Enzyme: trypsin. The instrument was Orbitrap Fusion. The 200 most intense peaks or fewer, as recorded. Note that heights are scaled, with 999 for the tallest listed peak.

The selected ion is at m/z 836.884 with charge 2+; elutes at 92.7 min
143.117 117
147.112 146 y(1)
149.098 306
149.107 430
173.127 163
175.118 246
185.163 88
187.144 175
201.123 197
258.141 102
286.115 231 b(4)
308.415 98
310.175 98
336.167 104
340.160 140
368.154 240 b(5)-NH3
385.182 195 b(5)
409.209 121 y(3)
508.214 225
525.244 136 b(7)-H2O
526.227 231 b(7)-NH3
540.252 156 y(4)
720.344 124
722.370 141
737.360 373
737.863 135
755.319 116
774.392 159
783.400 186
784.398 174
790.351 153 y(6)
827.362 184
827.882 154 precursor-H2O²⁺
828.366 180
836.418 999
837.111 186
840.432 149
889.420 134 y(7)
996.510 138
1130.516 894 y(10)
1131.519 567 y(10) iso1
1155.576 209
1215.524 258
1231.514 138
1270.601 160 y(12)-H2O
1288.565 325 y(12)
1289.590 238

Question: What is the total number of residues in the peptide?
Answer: The peptide has 17 residues.

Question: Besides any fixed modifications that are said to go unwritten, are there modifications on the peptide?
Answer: No, none.

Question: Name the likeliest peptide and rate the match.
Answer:
* GGGNVGTPGSVSYMFDK (prob. 99%)